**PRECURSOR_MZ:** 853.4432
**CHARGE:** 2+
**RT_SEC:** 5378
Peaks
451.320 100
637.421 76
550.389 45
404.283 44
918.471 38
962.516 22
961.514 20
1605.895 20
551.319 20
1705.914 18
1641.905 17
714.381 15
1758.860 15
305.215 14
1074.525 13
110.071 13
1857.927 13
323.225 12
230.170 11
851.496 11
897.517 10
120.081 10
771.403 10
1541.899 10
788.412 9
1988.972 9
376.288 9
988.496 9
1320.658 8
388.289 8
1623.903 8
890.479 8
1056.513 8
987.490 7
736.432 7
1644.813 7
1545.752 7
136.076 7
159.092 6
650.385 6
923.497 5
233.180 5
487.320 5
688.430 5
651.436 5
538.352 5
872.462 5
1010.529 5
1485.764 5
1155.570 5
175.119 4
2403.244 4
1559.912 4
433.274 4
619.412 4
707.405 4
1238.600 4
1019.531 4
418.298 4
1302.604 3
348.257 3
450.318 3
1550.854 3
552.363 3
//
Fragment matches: 120.081 Imm-F, 136.076 Imm-Y, 305.215 intact tag, 376.288 a1, 404.283 b1, 451.320 y1, 487.320 b2-CH4SO, 550.389 y2, 551.319 b2, 619.412 y3-H2O, 637.421 y3, 650.385 b3-CH4SO, 707.405 b4-CH4SO, 714.381 b3, 771.403 b4, 788.412 y4, 890.479 a5, 918.471 b5, 1155.570 y7, 1238.600 y8-CH4SO, 1302.604 y8
Sequence: [TMTpro]-VM[Oxidation]YGFC[Trioxidation]SVK[TMTpro], 90%
PTMs: a TMTpro tag on the N-terminus, oxidation on M2, trioxidation on C6 and a TMTpro tag on K9 | Formula: C63[13C]14H122N12[15N]4O22S2 | Error: +0.4 ppm | Intensity explained: 54% | Protein's organism: Rattus norvegicus | Residues the ladder does not order: none

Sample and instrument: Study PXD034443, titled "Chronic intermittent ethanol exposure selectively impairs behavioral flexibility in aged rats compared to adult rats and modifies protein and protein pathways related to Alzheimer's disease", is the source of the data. In terms of species, the sample is from Rattus norvegicus. Proteins were cut into peptides with trypsin. Run on Q Exactive HF.